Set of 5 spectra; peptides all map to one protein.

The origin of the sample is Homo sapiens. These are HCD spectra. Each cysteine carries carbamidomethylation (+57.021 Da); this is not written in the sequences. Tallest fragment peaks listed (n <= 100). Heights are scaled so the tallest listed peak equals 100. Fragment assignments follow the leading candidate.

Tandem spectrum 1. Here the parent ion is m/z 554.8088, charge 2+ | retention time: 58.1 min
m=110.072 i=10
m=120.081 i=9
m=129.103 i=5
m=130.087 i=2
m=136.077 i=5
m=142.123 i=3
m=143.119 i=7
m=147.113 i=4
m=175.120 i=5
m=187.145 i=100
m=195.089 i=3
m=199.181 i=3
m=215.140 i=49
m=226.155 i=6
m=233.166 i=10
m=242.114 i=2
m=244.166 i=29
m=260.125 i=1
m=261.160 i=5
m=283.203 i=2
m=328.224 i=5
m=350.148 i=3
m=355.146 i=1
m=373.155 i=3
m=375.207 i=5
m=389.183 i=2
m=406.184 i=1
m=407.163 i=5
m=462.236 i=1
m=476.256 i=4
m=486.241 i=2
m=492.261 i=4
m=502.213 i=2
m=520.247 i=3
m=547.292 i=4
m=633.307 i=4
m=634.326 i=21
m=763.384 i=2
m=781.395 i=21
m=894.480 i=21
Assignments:
a2 187.145
b2 215.140
y2 244.166
y8 894.480
y7 781.395
y6 634.326
int(LF-CO) 233.166
Imm-F 120.081
y2-H2O 226.155
y3 375.207
y1-H2O 129.103
b3 328.224
int(LF) 261.160
y1 147.113
y4 476.256
y5 547.292
y7-H2O 763.384
y1-NH3 130.087
int(SAT-H2O) 242.114
int(SAT) 260.125
Top hit: TLLFSATMPK
Match probability: 0.99

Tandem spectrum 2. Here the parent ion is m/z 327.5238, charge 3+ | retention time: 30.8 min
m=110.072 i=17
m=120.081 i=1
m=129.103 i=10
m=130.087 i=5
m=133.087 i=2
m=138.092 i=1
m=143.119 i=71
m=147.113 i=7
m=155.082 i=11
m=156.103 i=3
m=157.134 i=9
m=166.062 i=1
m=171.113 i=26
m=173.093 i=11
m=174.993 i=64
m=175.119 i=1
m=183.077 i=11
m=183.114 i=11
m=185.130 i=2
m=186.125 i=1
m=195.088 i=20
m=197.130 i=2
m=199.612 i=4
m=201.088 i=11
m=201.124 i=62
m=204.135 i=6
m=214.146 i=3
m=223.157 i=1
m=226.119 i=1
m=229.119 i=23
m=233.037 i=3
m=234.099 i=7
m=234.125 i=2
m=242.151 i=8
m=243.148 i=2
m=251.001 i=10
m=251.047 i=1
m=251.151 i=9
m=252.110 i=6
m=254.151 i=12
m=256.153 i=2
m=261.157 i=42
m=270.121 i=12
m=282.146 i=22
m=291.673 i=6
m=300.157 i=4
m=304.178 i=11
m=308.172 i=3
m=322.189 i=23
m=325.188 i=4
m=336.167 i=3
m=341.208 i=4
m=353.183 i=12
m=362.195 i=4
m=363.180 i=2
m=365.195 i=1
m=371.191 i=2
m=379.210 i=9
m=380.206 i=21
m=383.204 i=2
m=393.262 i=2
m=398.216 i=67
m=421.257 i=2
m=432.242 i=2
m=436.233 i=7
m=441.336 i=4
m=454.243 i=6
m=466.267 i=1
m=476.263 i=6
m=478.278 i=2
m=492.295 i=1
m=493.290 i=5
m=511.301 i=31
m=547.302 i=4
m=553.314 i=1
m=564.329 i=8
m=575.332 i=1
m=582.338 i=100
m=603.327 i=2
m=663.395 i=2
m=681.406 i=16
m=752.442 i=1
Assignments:
y6 582.338
int(AV-CO) 143.119
y4 398.216
a2 201.124
y3 261.157
y5 511.301
int(AV) 171.113
b2 229.119
int(AIH) 322.189
b3-H2O 282.146
y4-H2O 380.206
int(HG) 195.088
Imm-H 110.072
y7 681.406
int(EA) 201.088
int(EA-CO) 173.093
int(EA-H2O) 183.077
y1-H2O 129.103
int(AIHG) 379.210
int(IH) 251.151
int(AI-CO) 157.134
int(AVA) 242.151
y1 147.113
y6^2+ 291.673
int(HGG) 252.110
y2 204.135
y1-NH3 130.087
b3 300.157
y4^2+ 199.612
y7^2+ 341.208
int(IHG) 308.172
int(VAIH) 421.257
int(AI) 185.130
int(EAVA) 371.191
y3-H2O 243.148
y9-H2O^2+ 432.242
y5^2+ 256.153
y8 752.442
y2-H2O 186.125
int(IH-CO) 223.157
int(IHGG) 365.195
Top hit: VEAVAIHGGK
Match probability: 0.99

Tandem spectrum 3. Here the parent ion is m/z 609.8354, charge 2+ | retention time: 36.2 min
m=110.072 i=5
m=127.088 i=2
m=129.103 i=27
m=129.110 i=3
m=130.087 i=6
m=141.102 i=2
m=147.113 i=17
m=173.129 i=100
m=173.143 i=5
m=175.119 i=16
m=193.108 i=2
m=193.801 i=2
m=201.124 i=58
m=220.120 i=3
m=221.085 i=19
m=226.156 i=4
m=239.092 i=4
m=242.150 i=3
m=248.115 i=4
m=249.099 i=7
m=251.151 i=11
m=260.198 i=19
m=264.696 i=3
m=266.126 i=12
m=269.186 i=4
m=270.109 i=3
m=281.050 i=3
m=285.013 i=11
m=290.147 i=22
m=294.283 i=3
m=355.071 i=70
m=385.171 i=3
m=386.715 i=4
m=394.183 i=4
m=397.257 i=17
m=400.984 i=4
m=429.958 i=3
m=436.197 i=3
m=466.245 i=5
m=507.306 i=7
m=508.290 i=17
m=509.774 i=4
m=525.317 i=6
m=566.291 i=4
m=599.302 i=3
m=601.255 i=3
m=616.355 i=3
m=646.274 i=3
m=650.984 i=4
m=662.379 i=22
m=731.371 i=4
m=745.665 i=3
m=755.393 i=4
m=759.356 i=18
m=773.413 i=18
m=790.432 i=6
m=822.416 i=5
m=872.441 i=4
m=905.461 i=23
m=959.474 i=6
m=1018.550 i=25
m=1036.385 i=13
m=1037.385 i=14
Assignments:
a2 173.129
b2 201.124
y1-H2O 129.103
y8 1018.550
y7 905.461
y5 662.379
y2 260.198
y6-NH3 773.413
y1 147.113
y3 397.257
y4-NH3 508.290
int(QH) 266.126
int(HL) 251.151
y4-H2O 507.306
y1-NH3 130.087
y4 525.317
y6 790.432
b8 959.474
Imm-H 110.072
b7 822.416
y8^2+ 509.774
int(QHQ) 394.183
Top hit: SLLDQHQHLK
Match probability: 0.99

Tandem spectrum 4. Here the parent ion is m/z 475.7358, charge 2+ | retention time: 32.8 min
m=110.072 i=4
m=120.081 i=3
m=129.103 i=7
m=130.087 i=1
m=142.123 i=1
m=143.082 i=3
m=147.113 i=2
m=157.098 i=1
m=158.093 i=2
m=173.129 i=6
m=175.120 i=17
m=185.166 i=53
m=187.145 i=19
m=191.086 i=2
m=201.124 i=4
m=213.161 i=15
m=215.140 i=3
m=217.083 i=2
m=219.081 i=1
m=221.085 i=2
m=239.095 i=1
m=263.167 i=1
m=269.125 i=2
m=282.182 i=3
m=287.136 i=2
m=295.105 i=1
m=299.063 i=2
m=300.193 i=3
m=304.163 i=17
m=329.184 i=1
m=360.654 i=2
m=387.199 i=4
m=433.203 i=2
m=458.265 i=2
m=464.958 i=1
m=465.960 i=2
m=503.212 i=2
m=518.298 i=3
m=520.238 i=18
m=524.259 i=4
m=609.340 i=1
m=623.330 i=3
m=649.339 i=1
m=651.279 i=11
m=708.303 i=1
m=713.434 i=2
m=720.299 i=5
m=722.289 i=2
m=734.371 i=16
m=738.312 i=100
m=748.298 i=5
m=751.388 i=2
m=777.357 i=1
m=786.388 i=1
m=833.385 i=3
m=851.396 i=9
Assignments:
y6 738.312
a2 185.166
y4 520.238
y1 175.120
y2 304.163
b2 213.161
y5 651.279
y7 851.396
int(LS-CO) 173.129
y6-H2O 720.299
int(LS) 201.124
y7-H2O 833.385
b3 300.193
b3-H2O 282.182
int(SM-CO) 191.086
y1-NH3 158.093
y3 433.203
y6-H2O^2+ 360.654
y2-NH3 287.136
int(SE) 217.083
y4-NH3 503.212
int(SM) 219.081
Top hit: VLSMSEER
Match probability: 0.99

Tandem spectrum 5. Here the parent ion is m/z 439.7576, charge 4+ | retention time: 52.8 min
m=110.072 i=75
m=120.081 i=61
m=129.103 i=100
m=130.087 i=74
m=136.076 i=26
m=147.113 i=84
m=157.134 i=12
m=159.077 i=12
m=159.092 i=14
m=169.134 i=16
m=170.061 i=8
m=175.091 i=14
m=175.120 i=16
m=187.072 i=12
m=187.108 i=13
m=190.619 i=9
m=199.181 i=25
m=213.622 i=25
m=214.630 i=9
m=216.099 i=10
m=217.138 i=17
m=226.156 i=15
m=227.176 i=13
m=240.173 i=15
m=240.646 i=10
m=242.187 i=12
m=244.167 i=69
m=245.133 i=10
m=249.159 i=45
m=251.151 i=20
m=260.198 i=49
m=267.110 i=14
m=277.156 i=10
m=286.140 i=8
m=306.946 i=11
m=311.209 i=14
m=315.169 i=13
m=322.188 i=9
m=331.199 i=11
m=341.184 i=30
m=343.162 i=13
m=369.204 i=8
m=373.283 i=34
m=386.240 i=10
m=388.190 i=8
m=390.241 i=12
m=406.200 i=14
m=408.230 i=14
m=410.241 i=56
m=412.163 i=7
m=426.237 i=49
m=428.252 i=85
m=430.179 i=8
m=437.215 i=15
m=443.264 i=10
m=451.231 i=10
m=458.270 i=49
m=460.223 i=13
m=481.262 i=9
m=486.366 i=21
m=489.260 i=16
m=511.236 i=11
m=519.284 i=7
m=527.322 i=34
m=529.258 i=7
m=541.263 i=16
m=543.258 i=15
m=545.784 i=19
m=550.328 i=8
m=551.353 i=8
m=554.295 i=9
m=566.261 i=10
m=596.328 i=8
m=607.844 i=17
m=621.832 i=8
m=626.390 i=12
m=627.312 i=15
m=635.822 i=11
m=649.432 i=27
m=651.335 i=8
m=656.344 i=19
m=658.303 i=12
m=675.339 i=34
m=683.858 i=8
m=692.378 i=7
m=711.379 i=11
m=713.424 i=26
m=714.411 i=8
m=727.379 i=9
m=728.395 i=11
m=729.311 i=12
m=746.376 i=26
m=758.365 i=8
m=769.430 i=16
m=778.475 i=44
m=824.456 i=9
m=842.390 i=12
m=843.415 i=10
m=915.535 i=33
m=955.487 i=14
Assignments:
b2^2+ 129.103
y1 147.113
Imm-H 110.072
y1-NH3 130.087
y7^2+ 458.270
y2 260.198
b4-NH3 426.237
int(YL-CO) 249.159
y6 778.475
y3 373.283
y7 915.535
y5 649.432
Imm-Y 136.076
int(LL-CO) 199.181
b4-NH3^2+ 213.622
y4 486.366
int(IH) 251.151
b10-NH3^2+ 545.784
y10^2+ 607.844
b2-NH3 240.173
b11-NH3^2+ 627.312
int(IHEY) 543.258
int(DAIH) 437.215
b3-NH3 311.209
int(HE) 267.110
int(EYL) 406.200
int(LL) 227.176
int(KAD) 315.169
int(AD) 187.072
int(YLL) 390.241
y2-H2O 242.187
int(AD-CO) 159.077
b7 728.395
b11^2+ 635.822
b4 443.264
int(AIHE) 451.231
int(YL) 277.156
int(AIH) 322.188
b10^2+ 554.295
b8-NH3 824.456
b9-NH3^2+ 481.262
int(ADV) 286.140
b12-NH3^2+ 683.858
int(EYL-H2O) 388.190
y9^2+ 550.328
int(EYLL) 519.284
Top hit: KKADVDAIHEYLLLK
Match probability: 0.99

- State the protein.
  Probable ATP-dependent RNA helicase DDX41 (DDX41, Q9UJV9).

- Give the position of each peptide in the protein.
  SLLDQHQHLK (86-95), VLSMSEER (152-159), TLLFSATMPK (371-380), KKADVDAIHEYLLLK (441-455), VEAVAIHGGK (457-466).

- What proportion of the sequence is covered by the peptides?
  That is 53 of 622 residues, so 9%.